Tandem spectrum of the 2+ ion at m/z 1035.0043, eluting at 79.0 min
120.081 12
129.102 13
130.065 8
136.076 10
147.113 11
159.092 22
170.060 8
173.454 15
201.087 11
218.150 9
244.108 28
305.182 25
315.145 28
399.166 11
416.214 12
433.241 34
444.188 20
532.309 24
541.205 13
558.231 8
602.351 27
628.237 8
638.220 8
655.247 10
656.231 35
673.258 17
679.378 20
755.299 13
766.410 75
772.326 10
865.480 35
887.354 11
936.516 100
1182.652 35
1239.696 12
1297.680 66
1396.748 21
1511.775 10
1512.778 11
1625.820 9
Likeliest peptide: WGAENDVDFVAVSFVQSAK 0.99
Elemental formula: C94H137N23O30; Monoisotopic mass: 2067.9902 Da; Cleavages seen: 16 of 18; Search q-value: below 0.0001; Source protein: Pyruvate kinase (pyk, A0AA86ALD1); Location: 182-200; Species: Sulfurospirillum multivorans; Residues the ladder does not order: W1-G2, F9-V10
Fragment ions: [(120.081, "Imm-F"), (129.102, "y1-H2O"), (147.113, "y1"), (159.092, "Imm-W"), (201.087, "int AE"), (218.150, "y2"), (244.108, "b2"), (305.182, "y3"), (315.145, "b3"), (416.214, "y4-NH3"), (433.241, "y4"), (444.188, "b4"), (532.309, "y5"), (541.205, "b5-NH3"), (558.231, "b5"), (655.247, "b6-H2O"), (656.231, "b6-NH3"), (673.258, "b6"), (679.378, "y6"), (755.299, "b7-NH3"), (766.410, "y7"), (772.326, "b7"), (865.480, "y8"), (887.354, "b8"), (936.516, "y9"), (1182.652, "y11"), (1297.680, "y12"), (1396.748, "y13"), (1511.775, "y14"), (1512.778, "y14 isotope"), (1625.820, "y15")]

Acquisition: The study's record names Sulfurospirillum multivorans and Sulfurospirillum cavolei NBRC 109482. Conditions of this sample: material: cells; extract: crude extract, short SDS gel cleanup. Peptides were generated by digestion with trypsin. MS2 spectra: HCD, acquired on Orbitrap Fusion.